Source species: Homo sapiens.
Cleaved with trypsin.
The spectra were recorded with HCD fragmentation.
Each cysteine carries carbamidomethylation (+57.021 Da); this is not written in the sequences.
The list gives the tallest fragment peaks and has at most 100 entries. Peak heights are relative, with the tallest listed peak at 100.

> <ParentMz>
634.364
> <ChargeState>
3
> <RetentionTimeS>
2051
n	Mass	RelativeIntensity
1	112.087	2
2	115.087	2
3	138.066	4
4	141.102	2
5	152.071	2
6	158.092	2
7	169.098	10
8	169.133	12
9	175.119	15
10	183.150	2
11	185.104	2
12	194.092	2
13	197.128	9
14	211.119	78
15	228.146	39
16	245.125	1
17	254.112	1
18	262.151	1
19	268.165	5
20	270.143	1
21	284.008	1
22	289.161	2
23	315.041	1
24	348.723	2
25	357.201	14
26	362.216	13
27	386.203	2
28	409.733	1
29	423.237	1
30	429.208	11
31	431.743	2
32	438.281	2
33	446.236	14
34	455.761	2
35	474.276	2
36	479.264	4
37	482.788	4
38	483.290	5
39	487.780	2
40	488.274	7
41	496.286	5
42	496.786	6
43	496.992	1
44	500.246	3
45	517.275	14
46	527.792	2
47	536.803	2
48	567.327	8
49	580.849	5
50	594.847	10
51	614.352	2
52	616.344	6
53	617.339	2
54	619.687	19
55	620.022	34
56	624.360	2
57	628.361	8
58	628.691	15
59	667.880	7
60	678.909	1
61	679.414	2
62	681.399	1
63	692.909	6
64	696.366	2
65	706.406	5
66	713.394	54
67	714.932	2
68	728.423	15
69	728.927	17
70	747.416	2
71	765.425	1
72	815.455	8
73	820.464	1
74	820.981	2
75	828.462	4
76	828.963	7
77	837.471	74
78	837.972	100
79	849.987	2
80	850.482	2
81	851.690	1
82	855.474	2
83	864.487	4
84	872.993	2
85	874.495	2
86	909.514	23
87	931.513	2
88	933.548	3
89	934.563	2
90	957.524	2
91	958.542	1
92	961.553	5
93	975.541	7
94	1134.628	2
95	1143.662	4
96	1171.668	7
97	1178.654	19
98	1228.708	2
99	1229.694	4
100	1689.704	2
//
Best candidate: ARPLERPATPVPVAPSSR, near certain
Chemical formula: C83H141N27O24 | Calculated mass: 1900.0643 Da | Intensity explained: 79% | Bonds covered: 11 of 17 | Precursor neutral mass: 1900.070 Da | Order not shown by the fragments: A1-R2, P3-L4, P7-T9, P10-V11, P15-S16
Fragment ions: imm R-17 112.087; internal PA-28 141.102; y1-17 158.092; internal PA 169.098; internal PV-28 169.133; y1 175.119; internal PV 197.128; b2-17 211.119; b2 228.146; y2-17 245.125; y2 262.151; internal PVA 268.165; internal PAT 270.143; y7^2+ 357.201; b6^2+ 362.216; y4-17 429.208; b4 438.281; y4 446.236; b9-18^2+ 487.780; b9-17^2+ 488.274; internal RPLE 496.286; b9^2+ 496.786; y5-17 500.246; y5 517.275; b10-17^2+ 536.803; b5 567.327; b11^2+ 594.847; y6 616.344; precursor-18^3+ 628.361; precursor-17^3+ 628.691; y13^2+ 667.880; b13^2+ 692.909; y7-17 696.366; b6-17 706.406; y7 713.394; b14^2+ 728.423; b14^2+ 13C 728.927; y16-18^2+ 828.462; y16-17^2+ 828.963; y16^2+ 837.471; y16^2+ 13C 837.972; b17-17^2+ 855.474; b8-17 874.495; y9 909.514; b9-17 975.541; b11-17 1171.668; y12 1178.654